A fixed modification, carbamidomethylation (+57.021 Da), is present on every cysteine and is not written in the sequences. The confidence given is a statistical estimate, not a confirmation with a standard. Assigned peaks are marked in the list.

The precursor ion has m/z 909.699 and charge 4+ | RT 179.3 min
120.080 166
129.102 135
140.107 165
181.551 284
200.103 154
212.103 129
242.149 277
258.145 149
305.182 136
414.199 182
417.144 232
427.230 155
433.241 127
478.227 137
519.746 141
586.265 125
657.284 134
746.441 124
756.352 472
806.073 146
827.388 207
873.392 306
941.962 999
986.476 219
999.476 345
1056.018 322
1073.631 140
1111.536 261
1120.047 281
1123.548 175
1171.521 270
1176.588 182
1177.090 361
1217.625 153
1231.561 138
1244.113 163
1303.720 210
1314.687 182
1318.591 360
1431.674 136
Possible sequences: unidentified
Neutral mass: 3634.767 Da

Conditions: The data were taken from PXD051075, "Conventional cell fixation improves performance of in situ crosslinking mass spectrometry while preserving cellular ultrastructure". Species listed for the study: Escherichia coli and Homo sapiens. The study tests whether pre-fixing cells with 4% formaldehyde, optionally followed by Triton X-100 permeabilization, preserves cell structure and improves in situ protein labeling and crosslinking for crosslinking mass spectrometry. These runs are monovalent NHS-ester labeling experiments in A549 lung carcinoma cells, comparing live cells with formaldehyde-fixed and fixed plus permeabilized cells, to measure the percent of the proteome labeled. Recorded for this sample: strain: A549; material: cells; treatment: no fixation; dose: 1 mM labeling reagent; time: 30 min labeling; medium: Ham's F-12K with 10% FBS. Protease used: trypsin. The measurements used Orbitrap Eclipse as the mass spectrometer and HCD for fragmentation.